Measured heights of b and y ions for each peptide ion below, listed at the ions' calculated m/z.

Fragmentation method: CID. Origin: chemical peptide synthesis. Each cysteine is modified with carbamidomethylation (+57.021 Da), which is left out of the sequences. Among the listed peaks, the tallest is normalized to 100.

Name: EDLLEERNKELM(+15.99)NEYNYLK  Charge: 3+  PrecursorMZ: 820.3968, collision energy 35
  245.077 | 6 b2
  260.197 | 6 y2
  269.155 | 1 y4^2
  358.161 | 12 b3
  415.208 | 4 y6^2
  423.260 | 12 y3
  443.219 | 7 b7^2
  471.245 | 7 b4
  472.230 | 5 y7^2
  500.241 | 5 b8^2
  537.303 | 16 y4
  545.747 | 7 y8^2
  564.288 | 9 b9^2
  600.288 | 11 b5
  602.289 | 12 y9^2
  628.810 | 30 b10^2
  685.352 | 29 b11^2
  700.366 | 51 y5
  729.330 | 17 b6
  730.858 | 20 y11^2
  787.880 | 46 y12^2
  829.409 | 17 y6
  865.930 | 29 y13^2
  880.412 | 20 b14^2
  885.431 | 14 b7
  930.451 | 60 y14^2
  943.452 | 66 y7
  961.944 | 13 b15^2
  994.973 | 53 y15^2
  999.474 | 24 b8
  1018.965 | 100 b16^2
  1051.515 | 80 y16^2
  1090.487 | 39 y8
  1100.497 | 63 b17^2
  1108.057 | 18 y17^2
  1127.569 | 21 b9
  1157.039 | 40 b18^2
  1165.570 | 15 y18^2
  1203.571 | 29 y9
  1256.612 | 12 b10
  1332.614 | 15 y10
  1369.696 | 6 b11
  1460.709 | 1 y11
  1516.731 | 2 b12
  1574.752 | 1 y12
  1630.774 | 1 b13
  1759.817 | 1 b14
  1922.880 | 1 b15

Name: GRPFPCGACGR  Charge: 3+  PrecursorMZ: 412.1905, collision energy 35
  156.095 | 1 b3^2
  175.119 | 9 y1
  196.589 | 3 y3^2
  214.130 | 3 b2
  232.108 | 10 y4^2
  232.140 | 10 y2
  260.618 | 20 y5^2
  278.156 | 24 b5^2
  311.183 | 5 b3
  358.171 | 100 b6^2
  386.682 | 37 b7^2
  389.160 | 92 y7^2
  392.171 | 40 y3
  422.200 | 31 b8^2
  458.251 | 39 b4
  463.208 | 20 y4
  502.215 | 19 b9^2
  511.221 | 17 y9^2
  520.230 | 75 y5
  530.726 | 17 b10^2
  555.304 | 3 b5
  589.271 | 7 y10^2
  680.260 | 11 y6
  715.334 | 9 b6
  772.356 | 1 b7
  777.313 | 1 y7
  843.393 | 1 b8
  924.381 | 1 y8

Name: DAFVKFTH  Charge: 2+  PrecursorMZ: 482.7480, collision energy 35
  156.077 | 13 y1
  187.071 | 8 b2
  257.124 | 5 y2
  266.648 | 1 y4^2
  281.155 | 1 b5^2
  316.182 | 3 y5^2
  334.140 | 35 b3
  389.716 | 100 y6^2
  404.193 | 16 y3
  405.213 | 7 b7^2
  425.235 | 52 y7^2
  433.208 | 11 b4
  532.288 | 50 y4
  561.303 | 1 b5
  631.356 | 55 y5
  708.372 | 4 b6
  778.425 | 19 y6
  809.419 | 20 b7
  849.462 | 1 y7

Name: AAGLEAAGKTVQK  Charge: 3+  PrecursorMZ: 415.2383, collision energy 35
  138.089 | 1 y2^2
  143.081 | 24 b2
  147.113 | 1 y1
  187.624 | 1 y3^2
  200.103 | 3 b3
  275.171 | 1 y2
  302.195 | 1 y5^2
  313.187 | 3 b4
  374.240 | 1 y3
  385.214 | 1 b9^2
  435.738 | 1 b10^2
  442.230 | 1 b5
  466.264 | 11 y9^2
  475.287 | 2 y4
  485.272 | 1 b11^2
  513.267 | 1 b6
  522.806 | 6 y10^2
  549.301 | 1 b12^2
  551.317 | 100 y11^2
  584.304 | 1 b7
  586.835 | 41 y12^2
  603.382 | 1 y5
  641.325 | 1 b8
  660.404 | 1 y6
  731.441 | 1 y7
  769.420 | 1 b9
  802.478 | 1 y8
  870.468 | 1 b10
  931.521 | 1 y9
  969.536 | 1 b11
  1044.605 | 1 y10

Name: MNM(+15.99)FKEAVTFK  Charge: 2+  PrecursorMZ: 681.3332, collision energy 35
  246.091 | 14 b2
  283.171 | 1 y5^2
  294.181 | 35 y2
  334.648 | 1 b5^2
  393.126 | 31 b3
  395.229 | 64 y3
  399.170 | 1 b6^2
  484.222 | 3 b8^2
  485.274 | 5 y8^2
  494.297 | 25 y4
  534.746 | 8 b9^2
  540.195 | 17 b4
  558.792 | 100 y9^2
  565.334 | 50 y5
  608.280 | 13 b10^2
  615.813 | 47 y10^2
  668.289 | 11 b5
  694.377 | 62 y6
  797.332 | 19 b6
  822.472 | 52 y7
  868.369 | 15 b7
  967.438 | 47 b8
  969.540 | 71 y8
  1068.485 | 29 b9
  1116.576 | 17 y9
  1215.554 | 22 b10
  1230.619 | 4 y10

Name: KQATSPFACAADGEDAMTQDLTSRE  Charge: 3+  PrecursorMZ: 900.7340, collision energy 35
  257.161 | 1 b2
  303.166 | 1 y5^2
  304.162 | 8 y2
  307.169 | 1 b6^2
  328.198 | 2 b3
  391.194 | 33 y3
  416.222 | 4 b8^2
  429.246 | 9 b4
  475.233 | 5 y8^2
  492.241 | 60 y4
  496.237 | 2 b9^2
  516.278 | 12 b5
  531.755 | 9 b10^2
  567.274 | 9 b11^2
  576.272 | 1 y10^2
  605.325 | 23 y5
  613.330 | 4 b6
  624.788 | 24 b12^2
  653.298 | 10 b13^2
  698.306 | 4 y12^2
  717.820 | 29 b14^2
  720.352 | 64 y6
  726.817 | 7 y13^2
  760.399 | 16 b7
  775.333 | 41 b15^2
  784.331 | 19 y14^2
  810.852 | 43 b16^2
  819.849 | 13 y15^2
  831.436 | 27 b8
  848.411 | 47 y7
  855.368 | 12 y16^2
  876.372 | 56 b17^2
  926.896 | 17 b18^2
  935.383 | 16 y17^2
  949.458 | 92 y8
  970.902 | 7 y18^2
  990.925 | 49 b19^2
  991.467 | 49 b9
  1044.436 | 5 y19^2
  1048.438 | 42 b20^2
  1062.504 | 17 b10
  1080.499 | 46 y9
  1092.962 | 15 y20^2
  1104.980 | 100 b21^2
  1133.541 | 23 b11
  1136.478 | 9 y21^2
  1151.536 | 25 y10
  1155.504 | 85 b22^2
  1187.002 | 2 y22^2
  1199.020 | 18 b23^2
  1222.521 | 7 y23^2
  1248.568 | 18 b12
  1266.563 | 19 y11
  1277.071 | 10 b24^2
  1286.550 | 8 y24^2
  1305.589 | 4 b13
  1395.606 | 4 y12
  1434.632 | 6 b14
  1452.627 | 7 y13
  1549.659 | 4 b15
  1567.654 | 4 y14
  1620.696 | 4 b16
  1638.691 | 3 y15
  1709.728 | 1 y16
  1751.736 | 1 b17
  1852.784 | 1 b18
  1869.759 | 1 y17